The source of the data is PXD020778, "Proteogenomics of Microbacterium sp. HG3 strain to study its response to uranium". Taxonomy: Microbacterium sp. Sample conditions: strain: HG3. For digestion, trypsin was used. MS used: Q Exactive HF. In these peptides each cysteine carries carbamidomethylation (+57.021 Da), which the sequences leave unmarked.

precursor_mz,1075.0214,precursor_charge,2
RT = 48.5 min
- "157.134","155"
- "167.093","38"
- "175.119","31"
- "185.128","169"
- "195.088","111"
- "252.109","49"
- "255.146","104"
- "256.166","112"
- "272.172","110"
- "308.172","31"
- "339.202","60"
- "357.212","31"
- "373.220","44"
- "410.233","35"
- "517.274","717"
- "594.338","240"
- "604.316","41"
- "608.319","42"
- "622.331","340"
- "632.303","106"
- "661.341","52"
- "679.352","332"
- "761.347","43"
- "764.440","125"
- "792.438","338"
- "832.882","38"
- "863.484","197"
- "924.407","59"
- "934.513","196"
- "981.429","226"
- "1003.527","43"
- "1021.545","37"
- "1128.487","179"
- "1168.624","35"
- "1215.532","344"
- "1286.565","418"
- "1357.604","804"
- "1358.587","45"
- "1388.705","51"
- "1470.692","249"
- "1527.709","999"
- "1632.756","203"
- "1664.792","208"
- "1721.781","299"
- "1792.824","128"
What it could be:
1. AIATAGHGIAASFGYEDGSTPR - 0.99
Calculated monoisotopic mass: 2148.0236 Da | Mass error: +2.2 ppm | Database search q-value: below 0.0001 | Neutral mass: 2148.028 Da | Stretches of unproven order: A1-I2, G18-S19
Peak identities: 1527.709 (y15), 1357.604 (y13), 517.274 (y5), 1286.565 (y12), 1215.532 (y11), 622.331 (b7), 792.438 (b9), 679.352 (b8), 1721.781 (y17), 1470.692 (y14), 594.338 (a7), 981.429 (y9), 1632.756 (b17), 863.484 (b10), 934.513 (b11), 1128.487 (y10), 185.128 (b2), 157.134 (a2), 1792.824 (y18), 764.440 (a9), 256.166 (b3), 195.088 (internal GH), 272.172 (y2), 632.303 (y6), 255.146 (y2-NH3), 339.202 (b4-H2O), 924.407 (y8), 661.341 (b8-H2O), 1388.705 (b15), 252.109 (internal GHG), 373.220 (y3), 1003.527 (b12-H2O), 761.347 (y7), 604.316 (b7-H2O), 832.882 (y16²⁺), 167.093 (internal GH-CO), 1021.545 (b12), 1168.624 (b13), 357.212 (b4), 308.172 (internal HGI), 175.119 (y1)